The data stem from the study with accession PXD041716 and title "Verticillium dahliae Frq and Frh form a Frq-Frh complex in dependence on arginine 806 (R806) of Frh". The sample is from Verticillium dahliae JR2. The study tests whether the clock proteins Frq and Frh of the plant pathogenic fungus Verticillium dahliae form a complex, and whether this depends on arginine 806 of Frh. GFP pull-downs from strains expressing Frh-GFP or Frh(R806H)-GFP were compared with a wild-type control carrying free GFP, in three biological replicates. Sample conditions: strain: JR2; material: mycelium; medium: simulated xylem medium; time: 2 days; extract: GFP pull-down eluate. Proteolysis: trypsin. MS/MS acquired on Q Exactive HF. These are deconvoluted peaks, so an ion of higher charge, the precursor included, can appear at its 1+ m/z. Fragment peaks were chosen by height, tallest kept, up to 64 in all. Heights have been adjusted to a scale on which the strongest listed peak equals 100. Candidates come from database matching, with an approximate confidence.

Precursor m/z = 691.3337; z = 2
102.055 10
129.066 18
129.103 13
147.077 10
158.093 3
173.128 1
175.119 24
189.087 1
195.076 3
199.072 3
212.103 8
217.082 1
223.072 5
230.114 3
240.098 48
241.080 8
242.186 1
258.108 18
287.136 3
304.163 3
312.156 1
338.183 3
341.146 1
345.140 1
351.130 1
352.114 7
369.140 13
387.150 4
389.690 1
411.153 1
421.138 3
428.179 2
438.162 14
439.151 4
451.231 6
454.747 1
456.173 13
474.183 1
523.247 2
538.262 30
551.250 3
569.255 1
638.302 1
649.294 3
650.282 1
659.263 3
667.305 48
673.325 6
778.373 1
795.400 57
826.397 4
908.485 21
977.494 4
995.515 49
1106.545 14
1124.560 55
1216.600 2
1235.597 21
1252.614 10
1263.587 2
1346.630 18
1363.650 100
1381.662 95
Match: EQESLKESFER (prob. 99%)
Modifications: none
Chemical formula: C58H92N16O23
Share of listed intensity explained: 71%
Backbone bonds with an ion: 10 of 10
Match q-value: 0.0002
Observed mass: 1380.653 Da
Explained peaks: 102.055 (a1), 158.093 (y1-NH3), 175.119 (y1), 189.087 (ES-CO internal), 199.072 (ES-H2O internal), 217.082 (ES internal), 230.114 (a2), 240.098 (b2-H2O), 241.080 (b2-NH3), 242.186 (LK internal), 258.108 (b2), 287.136 (y2-NH3), 304.163 (y2), 345.140 (QES internal), 369.140 (b3-H2O), 387.150 (b3), 389.690 (y6-NH3++), 451.231 (y3), 454.747 (y7++), 456.173 (b4-H2O), 474.183 (b4), 538.262 (y4), 569.255 (b5-H2O), 649.294 (y5-H2O), 650.282 (y5-NH3), 667.305 (y5), 778.373 (y6-NH3), 795.400 (y6), 826.397 (b7-H2O), 908.485 (y7), 995.515 (y8), 1106.545 (y9-H2O), 1124.560 (y9), 1235.597 (y10-NH3), 1252.614 (y10), 1381.662 (precursor)